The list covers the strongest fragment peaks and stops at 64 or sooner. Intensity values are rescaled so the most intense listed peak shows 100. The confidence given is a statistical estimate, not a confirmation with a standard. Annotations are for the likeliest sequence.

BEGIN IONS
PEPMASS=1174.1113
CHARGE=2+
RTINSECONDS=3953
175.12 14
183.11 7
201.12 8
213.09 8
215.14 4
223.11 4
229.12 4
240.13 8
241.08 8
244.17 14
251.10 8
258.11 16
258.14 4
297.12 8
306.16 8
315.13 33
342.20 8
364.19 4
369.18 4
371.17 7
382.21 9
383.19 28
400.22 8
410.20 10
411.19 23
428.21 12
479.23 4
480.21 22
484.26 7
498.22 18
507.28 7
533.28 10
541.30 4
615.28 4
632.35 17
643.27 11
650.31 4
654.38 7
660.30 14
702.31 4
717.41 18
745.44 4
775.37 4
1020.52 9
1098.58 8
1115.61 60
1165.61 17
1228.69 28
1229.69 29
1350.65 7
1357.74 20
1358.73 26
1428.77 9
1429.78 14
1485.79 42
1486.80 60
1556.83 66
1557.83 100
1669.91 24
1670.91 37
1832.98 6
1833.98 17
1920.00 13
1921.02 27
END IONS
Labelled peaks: y1 (175.12); y2 (306.16); y4 (533.28); y5 (632.35); y6 (745.44); y9 (1115.61); y10 (1228.69); y11 (1357.74); y12 (1428.77); y13 (1485.79); y14 (1556.83); y15 (1669.91); y16 (1832.98); y17 (1920.00); b2 (258.11); b3 (315.13); b4 (428.21); y9-NH3 (1098.58); b2-NH3 (241.08); b3-H2O (297.12); b4-H2O (410.20); b4-NH3 (411.19); b5-NH3 (498.22); b6-H2O (660.30); a4 (400.22); precursor-NH3²⁺ (1165.61); int(IS-H2O) (183.11); int(IS) (201.12); int(SY-CO) (223.11); int(GIS-H2O) (240.13); int(SY) (251.10); int(GIS) (258.14); int(ISY) (364.19); int(LPC[Carbamidomethyl]) (371.17); int(LPC[Carbamidomethyl]L) (484.26); y10 M+1 (1229.69); y11 M+1 (1358.73); y12 M+1 (1429.78); y13 M+1 (1486.80); y14 M+1 (1557.83); y15 M+1 (1670.91); y17 M+1 (1921.02)
Best match: QEGISYIAGAELPC[Carbamidomethyl]LIVNIMR, 0.99
Molecular formula: C103H171N27O31S2; Calculated mass: 2346.2076 Da; Backbone bonds with an ion: 16 of 20; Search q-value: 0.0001; Source protein: 2-oxoglutarate ferredoxin oxidoreductase subunit alpha (SAMN05660923_01080, A0A1H2VD18); Order not fixed by the main ion series: Q1-E2, P13-L15, N18-I19

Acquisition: Enzymatic digestion was performed using trypsin. Instrument = Q Exactive; fragmentation = HCD.